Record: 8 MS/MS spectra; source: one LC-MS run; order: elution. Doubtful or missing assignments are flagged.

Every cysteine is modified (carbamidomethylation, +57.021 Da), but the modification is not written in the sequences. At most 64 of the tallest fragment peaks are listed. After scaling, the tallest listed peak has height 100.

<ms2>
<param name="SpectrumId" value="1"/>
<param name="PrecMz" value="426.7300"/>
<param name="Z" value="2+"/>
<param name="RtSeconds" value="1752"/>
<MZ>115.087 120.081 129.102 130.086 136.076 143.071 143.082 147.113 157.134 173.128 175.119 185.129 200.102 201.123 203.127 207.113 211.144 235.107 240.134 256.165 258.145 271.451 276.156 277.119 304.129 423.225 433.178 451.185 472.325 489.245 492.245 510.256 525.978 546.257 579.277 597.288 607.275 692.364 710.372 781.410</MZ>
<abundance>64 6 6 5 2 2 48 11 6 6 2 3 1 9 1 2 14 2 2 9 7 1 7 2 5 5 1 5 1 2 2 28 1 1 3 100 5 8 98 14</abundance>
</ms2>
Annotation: 597.288: y5; 710.372: y6; 115.087: a2; 143.082: b2; 510.256: y4; 781.410: y7; 147.113: y1; 256.165: b3; 201.123: internal LS; 692.364: y6-H2O; 258.145: y2-H2O; 276.156: y2; 157.134: internal AL-CO; 120.081: F immonium; 129.102: y1-H2O; 173.128: internal LS-CO; 423.225: y3; 130.086: y1-NH3; 451.185: internal SSFQ[Deamidated]; 579.277: y5-H2O; 185.129: internal AL; 277.119: internal FQ[Deamidated]; 235.107: internal SF; 492.245: y4-H2O; 207.113: internal SF-CO
Proposed sequence: AALSSFQ[Deamidated]K (probable, 90%)

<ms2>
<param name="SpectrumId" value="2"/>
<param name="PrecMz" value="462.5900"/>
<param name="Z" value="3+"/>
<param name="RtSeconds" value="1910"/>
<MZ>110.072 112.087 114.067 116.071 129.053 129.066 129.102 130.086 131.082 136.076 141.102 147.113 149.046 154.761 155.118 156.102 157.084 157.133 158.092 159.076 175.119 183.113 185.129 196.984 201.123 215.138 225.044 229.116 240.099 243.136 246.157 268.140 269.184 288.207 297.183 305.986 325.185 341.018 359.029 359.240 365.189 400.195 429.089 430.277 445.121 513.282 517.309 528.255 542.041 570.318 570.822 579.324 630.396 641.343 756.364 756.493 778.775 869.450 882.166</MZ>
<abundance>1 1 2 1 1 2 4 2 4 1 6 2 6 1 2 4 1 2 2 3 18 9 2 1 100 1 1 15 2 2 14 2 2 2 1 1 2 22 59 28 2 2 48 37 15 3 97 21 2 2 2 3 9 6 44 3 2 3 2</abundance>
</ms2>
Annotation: 201.123: a2; 517.309: y5; 756.364: b6; 430.277: y4; 359.240: y3; 528.255: internal QRQD; 175.119: y1; 229.116: b2; 246.157: y2; 630.396: y6; 641.343: b5; 131.082: internal SA-CO; 159.076: internal SA; 869.450: b7; 579.324: y10++; 513.282: b4; 185.129: internal AI; 400.195: internal RQD; 157.133: internal AI-CO; 158.092: y1-NH3; 570.822: y10-H2O++ isotope; 570.318: y10-H2O++; 112.087: R-NH3 immonium
Proposed sequence: DIQRQDLSAIAR (secure, 99%)

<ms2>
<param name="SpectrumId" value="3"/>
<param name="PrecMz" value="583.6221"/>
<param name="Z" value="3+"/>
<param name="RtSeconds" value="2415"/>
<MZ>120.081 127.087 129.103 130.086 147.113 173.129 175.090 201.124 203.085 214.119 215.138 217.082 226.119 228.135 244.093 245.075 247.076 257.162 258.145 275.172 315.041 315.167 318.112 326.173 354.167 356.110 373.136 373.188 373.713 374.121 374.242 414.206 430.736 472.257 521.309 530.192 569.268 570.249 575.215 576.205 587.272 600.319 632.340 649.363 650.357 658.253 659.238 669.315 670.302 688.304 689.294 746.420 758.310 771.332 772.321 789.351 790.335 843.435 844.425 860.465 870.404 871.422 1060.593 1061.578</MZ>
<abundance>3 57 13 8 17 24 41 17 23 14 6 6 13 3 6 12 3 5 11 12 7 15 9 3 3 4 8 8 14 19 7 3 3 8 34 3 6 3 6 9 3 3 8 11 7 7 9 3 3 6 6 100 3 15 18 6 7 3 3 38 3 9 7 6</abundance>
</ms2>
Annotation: 746.420: y6; 175.090: a2; 860.465: y7; 521.309: y4; 173.129: internal TV-CO; 203.085: b2; 772.321: b7-NH3; 147.113: y1; 201.124: internal TV; 771.332: b7-H2O; 315.167: internal TVN; 373.713: y6++; 214.119: internal VN; 226.119: internal PQ; 129.103: y1-H2O; 275.172: y2; 258.145: y2-NH3; 649.363: y5; 318.112: b3; 130.086: y1-NH3; 632.340: y5-NH3; 472.257: internal PQFV; 373.136: internal DQE; 373.188: internal PQF; 374.242: y3; 789.351: b7; 575.215: b5; 688.304: b6; 215.138: internal IT; 244.093: internal DQ; 257.162: y2-H2O; 600.319: internal PQFVQ; 247.076: internal MD; 120.081: F immonium; 430.736: y7++; 870.404: b8-H2O; 228.135: internal VQ; 843.435: y7-NH3
Proposed sequence: AMDQEITVNPQFVQK as its M+1 isotope (uncertain, 50%); else AMDQ[Deamidated]EITVNPQFVQK (outside chance, 30%); else AMDQEITVN[Deamidated]PQFVQK (outside chance, 10%)

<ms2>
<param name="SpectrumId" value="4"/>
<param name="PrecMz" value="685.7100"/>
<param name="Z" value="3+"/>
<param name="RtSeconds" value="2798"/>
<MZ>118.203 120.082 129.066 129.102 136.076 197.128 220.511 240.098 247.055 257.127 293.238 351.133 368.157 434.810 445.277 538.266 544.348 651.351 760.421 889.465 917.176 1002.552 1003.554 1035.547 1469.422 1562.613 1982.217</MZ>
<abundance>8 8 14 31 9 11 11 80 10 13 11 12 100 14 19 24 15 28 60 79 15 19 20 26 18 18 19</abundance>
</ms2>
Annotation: 368.157: b3-H2O; 240.098: b2-H2O; 889.465: y8; 760.421: y7; 129.102: y1-H2O; 651.351: b6-H2O; 538.266: b5-H2O; 1003.554: y9 isotope; 1002.552: y9; 445.277: y4; 544.348: y5; 257.127: internal QQ
Proposed sequence: EQQLGLKQQIESEVANLK (probable, 90%)

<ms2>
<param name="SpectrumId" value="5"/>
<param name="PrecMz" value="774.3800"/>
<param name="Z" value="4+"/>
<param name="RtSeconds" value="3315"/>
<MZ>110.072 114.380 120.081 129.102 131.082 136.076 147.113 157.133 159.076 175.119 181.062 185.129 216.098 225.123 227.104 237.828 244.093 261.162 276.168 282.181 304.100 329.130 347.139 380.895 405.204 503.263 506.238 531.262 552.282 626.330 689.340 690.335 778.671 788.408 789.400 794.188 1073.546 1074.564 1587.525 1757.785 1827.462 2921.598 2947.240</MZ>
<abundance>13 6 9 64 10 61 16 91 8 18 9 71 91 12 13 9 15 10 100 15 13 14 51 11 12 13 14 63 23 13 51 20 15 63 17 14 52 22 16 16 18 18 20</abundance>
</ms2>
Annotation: 276.168: y2; 157.133: a2; 216.098: internal SQ; 185.129: b2; 788.408: y6; 531.262: b5; 1073.546: y9; 347.139: internal SQM; 689.340: y5; 552.282: y4; 175.119: y1; 244.093: internal DQ; 329.130: internal SQM-H2O; 110.072: H immonium; 503.263: a5; 626.330: b6-H2O; 405.204: y3; 261.162: internal FI; 131.082: internal AS-CO; 120.081: F immonium; 159.076: internal AS
Proposed sequence: IASQMITEGRM[Oxidation]NGFIDQIDGIVHFETR (probable, 85%); else IASQM[Oxidation]ITEGRMNGFIDQIDGIVHFETR (outside chance, 5%)

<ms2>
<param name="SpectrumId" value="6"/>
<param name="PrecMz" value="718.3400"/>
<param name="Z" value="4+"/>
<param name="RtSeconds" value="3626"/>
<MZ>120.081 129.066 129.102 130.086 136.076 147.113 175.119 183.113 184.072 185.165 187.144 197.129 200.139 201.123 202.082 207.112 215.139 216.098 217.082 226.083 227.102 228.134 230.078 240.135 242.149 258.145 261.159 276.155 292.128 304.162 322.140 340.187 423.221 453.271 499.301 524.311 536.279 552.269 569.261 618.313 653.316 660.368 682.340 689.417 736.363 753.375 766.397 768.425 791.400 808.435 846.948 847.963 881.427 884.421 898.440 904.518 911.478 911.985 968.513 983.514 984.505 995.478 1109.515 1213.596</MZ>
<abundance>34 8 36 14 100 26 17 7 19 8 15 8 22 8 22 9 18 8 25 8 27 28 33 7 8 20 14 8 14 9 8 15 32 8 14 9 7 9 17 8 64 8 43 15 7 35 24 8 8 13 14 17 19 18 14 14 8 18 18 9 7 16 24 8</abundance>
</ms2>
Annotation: 136.076: Y immonium; 653.316: y5; 682.340: b6; 129.102: y1-H2O; 753.375: b7; 120.081: F immonium; 230.078: b2; 423.221: y3; 227.102: internal PE; 147.113: y1; 217.082: internal TN[Deamidated]; 1109.515: y9; 766.397: y6; 202.082: a2; 258.145: y2-H2O; 881.427: y7; 884.421: b8; 215.139: internal IT; 569.261: b5; 995.478: y8; 187.144: internal IT-CO; 340.187: internal PEI; 292.128: internal YQ; 130.086: y1-NH3; 552.269: y4; 524.311: internal PEILA; 276.155: y2; 453.271: internal PEIL; 197.129: internal IT-H2O; 322.140: internal SAY; 1213.596: b11; 736.363: b7-NH3
Proposed sequence: NDPEILAMTN[Deamidated]LVSAYQNNDITEFEK (favoured, 75%); else NDPEILAMTNLVSAYQ[Deamidated]NNDITEFEK (outside chance, 20%)

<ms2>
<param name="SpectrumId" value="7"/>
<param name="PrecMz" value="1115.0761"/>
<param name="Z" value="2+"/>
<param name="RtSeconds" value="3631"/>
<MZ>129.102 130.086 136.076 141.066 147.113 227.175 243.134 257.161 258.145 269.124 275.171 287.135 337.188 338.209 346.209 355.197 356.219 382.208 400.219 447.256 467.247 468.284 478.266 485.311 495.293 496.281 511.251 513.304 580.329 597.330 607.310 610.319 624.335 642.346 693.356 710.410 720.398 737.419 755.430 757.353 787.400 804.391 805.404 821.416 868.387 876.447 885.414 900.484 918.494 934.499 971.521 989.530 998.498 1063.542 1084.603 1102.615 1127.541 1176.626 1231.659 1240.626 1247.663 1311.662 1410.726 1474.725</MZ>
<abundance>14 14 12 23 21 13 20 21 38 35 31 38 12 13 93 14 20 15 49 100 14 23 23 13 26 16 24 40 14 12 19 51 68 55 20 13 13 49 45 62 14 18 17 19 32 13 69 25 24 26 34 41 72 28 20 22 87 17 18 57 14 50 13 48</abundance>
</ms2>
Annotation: 447.256: y4; 346.209: y3; 1127.541: y9; 998.498: y8; 885.414: y7; 624.335: b6-H2O; 757.353: y6; 1240.626: y10; 642.346: b6; 610.319: y5; 1311.662: y11; 737.419: b7-H2O; 400.219: b4; 1474.725: y12; 755.430: b7; 989.530: b9; 513.304: b5; 258.145: y2-NH3; 287.135: b3; 269.124: b3-H2O; 971.521: b9-H2O; 868.387: y7-NH3; 275.171: y2; 1063.542: y9-CH4SO; 934.499: y8-CH4SO; 495.293: b5-H2O; 900.484: b8-H2O; 918.494: b8; 141.066: b2-H2O; 1102.615: b10; 257.161: y2-H2O; 147.113: y1; 693.356: y6-CH4SO; 356.219: internal LLE; 243.134: internal LE; 1084.603: b10-H2O; 821.416: y7-CH4SO; 1231.659: b11; 1176.626: y10-CH4SO; 496.281: b5-NH3; 382.208: b4-H2O; 1247.663: y11-CH4SO; 129.102: y1-H2O; 130.086: y1-NH3; 485.311: a5; 227.175: internal LL; 338.209: internal LLE-H2O; 1410.726: y12-CH4SO; 136.076: Y immonium
Proposed sequence: GTQLLEIYALEIQM[Oxidation]YTAQK (secure, 99%)

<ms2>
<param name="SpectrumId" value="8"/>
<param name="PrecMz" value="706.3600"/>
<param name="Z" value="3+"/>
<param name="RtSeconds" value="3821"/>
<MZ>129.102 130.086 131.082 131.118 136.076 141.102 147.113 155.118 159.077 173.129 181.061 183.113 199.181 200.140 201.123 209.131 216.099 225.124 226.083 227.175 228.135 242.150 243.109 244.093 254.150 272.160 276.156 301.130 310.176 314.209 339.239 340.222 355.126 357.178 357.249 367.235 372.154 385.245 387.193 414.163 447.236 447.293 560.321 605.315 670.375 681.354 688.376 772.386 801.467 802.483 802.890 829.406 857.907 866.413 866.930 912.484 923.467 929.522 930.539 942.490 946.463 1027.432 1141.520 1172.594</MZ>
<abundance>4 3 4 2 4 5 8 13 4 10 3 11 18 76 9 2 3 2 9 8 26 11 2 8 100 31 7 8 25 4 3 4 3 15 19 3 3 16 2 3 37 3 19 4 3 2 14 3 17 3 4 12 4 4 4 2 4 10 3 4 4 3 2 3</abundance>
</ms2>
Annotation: 254.150: b3-H2O; 447.236: y3; 272.160: b3; 310.176: y2; 357.249: a4; 560.321: y4; 199.181: internal LL-CO; 801.467: y6; 385.245: b4; 688.376: y5; 242.150: internal LQ; 183.113: internal SL-H2O; 173.129: internal SL-CO; 929.522: y7; 201.123: internal SL; 226.083: internal NE-H2O; 244.093: internal NE; 147.113: y1; 227.175: internal LL; 301.130: internal HY; 857.907: y14-NH3++; 131.082: a2; 159.077: b2; 314.209: internal SLL; 136.076: Y immonium; 129.102: y1-H2O; 866.413: y14++; 367.235: b4-H2O; 1172.594: y9; 216.099: internal TN; 372.154: internal QNE; 130.086: y1-NH3; 912.484: y7-NH3; 243.109: internal QN
Proposed sequence: ASLLQNESTNEQLQIHYK as its M+1 isotope (probable, 85%)

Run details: Source organism: Homo sapiens. Digest: trypsin. Spectra were acquired by HCD fragmentation.